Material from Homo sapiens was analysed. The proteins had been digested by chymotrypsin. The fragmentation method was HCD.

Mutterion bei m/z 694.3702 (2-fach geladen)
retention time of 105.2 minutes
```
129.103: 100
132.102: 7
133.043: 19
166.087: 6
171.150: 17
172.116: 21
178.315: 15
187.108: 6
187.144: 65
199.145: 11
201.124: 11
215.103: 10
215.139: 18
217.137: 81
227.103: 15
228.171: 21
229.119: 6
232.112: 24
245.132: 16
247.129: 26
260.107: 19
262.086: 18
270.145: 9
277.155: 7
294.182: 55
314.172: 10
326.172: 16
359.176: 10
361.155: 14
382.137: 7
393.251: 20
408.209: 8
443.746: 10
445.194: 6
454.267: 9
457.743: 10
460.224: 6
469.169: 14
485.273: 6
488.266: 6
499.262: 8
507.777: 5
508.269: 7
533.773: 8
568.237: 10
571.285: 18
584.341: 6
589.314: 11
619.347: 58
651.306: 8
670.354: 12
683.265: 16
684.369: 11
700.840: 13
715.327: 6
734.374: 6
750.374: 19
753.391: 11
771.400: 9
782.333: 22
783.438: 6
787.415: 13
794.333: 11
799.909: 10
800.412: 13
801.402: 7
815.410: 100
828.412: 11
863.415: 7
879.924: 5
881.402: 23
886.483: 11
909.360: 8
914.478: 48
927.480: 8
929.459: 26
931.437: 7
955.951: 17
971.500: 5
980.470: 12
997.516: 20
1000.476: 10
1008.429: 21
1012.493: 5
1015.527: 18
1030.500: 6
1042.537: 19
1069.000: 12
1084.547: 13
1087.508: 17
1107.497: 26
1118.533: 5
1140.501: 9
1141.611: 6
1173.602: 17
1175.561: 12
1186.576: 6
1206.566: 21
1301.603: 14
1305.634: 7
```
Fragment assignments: y_1 (132.10), a_2 (187.14), b_2 (215.14), y_2-H2O (229.12), y_2 (247.13), b_4 (445.19), b_7 (801.40), b_8 (929.46), b_9 (1042.54), b_10 (1141.61), y_10 (1173.60)
Peptide candidates:
- TIDDLKDQIVDL (90%)
Chemical formula: C60H102N14O23; Calculated mass: 1386.7242 Da; Error: +1.2 ppm; Matched intensity: 12%; Bond coverage: 7 of 11; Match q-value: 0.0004; From protein: Keratin, type I cytoskeletal 9 (KRT9, P35527); Residues: 207-218; Cleavage: one end was not made by the enzyme; Stretches of unproven order: T1-I2, L5-D7